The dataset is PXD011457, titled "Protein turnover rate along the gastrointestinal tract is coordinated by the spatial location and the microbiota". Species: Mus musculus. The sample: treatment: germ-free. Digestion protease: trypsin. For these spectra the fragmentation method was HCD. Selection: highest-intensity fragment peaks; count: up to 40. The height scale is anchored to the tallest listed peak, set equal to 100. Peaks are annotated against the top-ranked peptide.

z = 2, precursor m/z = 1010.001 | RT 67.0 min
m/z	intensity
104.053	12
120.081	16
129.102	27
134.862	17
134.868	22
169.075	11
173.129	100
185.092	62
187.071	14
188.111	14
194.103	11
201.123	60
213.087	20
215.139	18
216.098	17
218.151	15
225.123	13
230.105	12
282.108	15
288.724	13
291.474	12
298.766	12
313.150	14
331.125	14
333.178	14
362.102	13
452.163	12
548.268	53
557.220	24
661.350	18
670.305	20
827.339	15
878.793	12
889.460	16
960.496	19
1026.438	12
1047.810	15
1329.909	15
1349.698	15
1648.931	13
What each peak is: 120.081: imm(F); 129.102: y1-H2O; 185.092: a2; 187.071: int AD; 201.123: y2-NH3; 213.087: b2; 216.098: int SQ; 218.151: y2; 282.108: b3-H2O; 313.150: int PSQ; 331.125: int SQD; 333.178: y3; 548.268: y5; 557.220: b5; 661.350: y6; 670.305: b6; 889.460: y8; 960.496: y9; 1349.698: y12
Peptide call: DPSQELEFIADILSQDAK (near certain, 99%)
Modified residues: none
Theoretical neutral mass: 2017.9844 Da
Backbone bonds with an ion: 9 of 17
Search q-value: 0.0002
Protein match: Protein farnesyltransferase/geranylgeranyltransferase type-1 subunit alpha (Fnta, Q61239)
Residues: 181-198
Order not fixed by the main ion series: D1-P2, S3-E5, E7-I9, D11-I12, S14-Q15, A17-K18